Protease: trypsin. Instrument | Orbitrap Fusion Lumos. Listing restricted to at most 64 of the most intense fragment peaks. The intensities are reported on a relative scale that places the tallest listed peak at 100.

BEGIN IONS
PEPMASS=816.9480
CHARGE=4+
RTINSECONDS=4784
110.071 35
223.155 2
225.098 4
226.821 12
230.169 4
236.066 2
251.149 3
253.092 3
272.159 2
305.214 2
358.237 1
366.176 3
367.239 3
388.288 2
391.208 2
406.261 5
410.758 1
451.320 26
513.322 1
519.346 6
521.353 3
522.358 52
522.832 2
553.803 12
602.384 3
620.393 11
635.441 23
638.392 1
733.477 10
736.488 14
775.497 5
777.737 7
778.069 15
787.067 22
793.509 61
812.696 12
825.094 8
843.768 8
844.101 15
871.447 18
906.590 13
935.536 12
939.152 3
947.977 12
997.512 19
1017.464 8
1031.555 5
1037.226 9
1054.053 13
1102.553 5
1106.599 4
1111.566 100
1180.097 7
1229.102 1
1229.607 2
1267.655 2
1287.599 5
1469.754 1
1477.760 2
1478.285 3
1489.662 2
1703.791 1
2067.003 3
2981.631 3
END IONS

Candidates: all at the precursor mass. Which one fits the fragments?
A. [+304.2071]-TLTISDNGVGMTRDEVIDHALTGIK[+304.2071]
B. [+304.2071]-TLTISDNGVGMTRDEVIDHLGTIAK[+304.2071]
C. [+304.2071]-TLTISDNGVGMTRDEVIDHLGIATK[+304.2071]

Candidate B, [+304.2071]-TLTISDNGVGMTRDEVIDHLGTIAK[+304.2071]. b and y ion matches: 14 for A, 19 for B and 17 for C.

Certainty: very strong, 99%
Assigned peaks:
  110.071 imm H
  223.155 int. HL-28
  225.098 int. DH-28
  251.149 int. HL
  253.092 int. DH
  272.159 int. LGT
  305.214 intact tag
  366.176 int. IDH
  406.261 b1
  451.320 y1
  513.322 y7-18^2
  519.346 b2
  522.358 y2
  602.384 b3-18
  620.393 b3
  635.441 y3
  733.477 b4
  736.488 y4
  775.497 y5-18
  787.067 b19^3
  793.509 y5
  812.696 precursor-17^4
  843.768 b21^3
  844.101 b21^3 isotope
  906.590 y6
  935.536 b6
  947.977 b15^2
  997.512 b16^2
  1054.053 b17^2
  1102.553 b18-18^2
  1106.599 b8
  1111.566 b18^2
  1180.097 b19^2
  1477.760 b12-17